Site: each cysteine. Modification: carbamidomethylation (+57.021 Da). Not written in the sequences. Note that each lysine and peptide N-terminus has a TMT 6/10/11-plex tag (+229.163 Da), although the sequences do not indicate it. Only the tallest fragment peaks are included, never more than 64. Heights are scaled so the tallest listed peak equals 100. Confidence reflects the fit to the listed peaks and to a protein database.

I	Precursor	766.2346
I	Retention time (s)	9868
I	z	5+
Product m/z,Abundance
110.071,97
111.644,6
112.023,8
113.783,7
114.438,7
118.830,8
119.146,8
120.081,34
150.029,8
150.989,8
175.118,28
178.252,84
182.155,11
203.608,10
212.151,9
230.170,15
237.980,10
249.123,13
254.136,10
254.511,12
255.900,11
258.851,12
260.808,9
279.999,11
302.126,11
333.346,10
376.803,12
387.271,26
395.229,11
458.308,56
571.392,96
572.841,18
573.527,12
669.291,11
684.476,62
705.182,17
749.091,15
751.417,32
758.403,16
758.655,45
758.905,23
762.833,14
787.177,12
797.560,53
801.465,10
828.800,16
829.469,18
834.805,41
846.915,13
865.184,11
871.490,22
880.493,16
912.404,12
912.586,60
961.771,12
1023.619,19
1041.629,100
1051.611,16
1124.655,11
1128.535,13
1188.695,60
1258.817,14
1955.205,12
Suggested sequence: NISQKDIEDSIKGELSGHFEDLLLAIVR, strong
Modified residues: only the fixed ones
Formula: C162[13C]12H287N40[15N]3O52
Precursor error: -2.2 ppm
Cleavages seen: 13 of 27
Measured neutral mass: 3826.137 Da
Assigned peaks: imm(H) 110.071, imm(F) 120.081, y1 175.118, intact tag 230.170, y3 387.271, y4 458.308, y5 571.392, b6^2 572.841, y6 684.476, b14^3 749.091, b9^2 751.417, precursor-NH3^5 762.833, y7 797.560, b17^3 834.805, b18^3 880.493, y8 912.586, y9-H2O 1023.619, y9 1041.629, y10 1188.695

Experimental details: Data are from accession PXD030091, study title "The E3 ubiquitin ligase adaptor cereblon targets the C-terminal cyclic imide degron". The study covers Homo sapiens and Bos taurus. Experimental condition: material: eye lens; extract: tryptic peptides, high-pH reversed-phase fraction; fraction: 4. The proteins had been digested by trypsin. For these measurements the instrument was Orbitrap Fusion Lumos and fragmentation was done by HCD.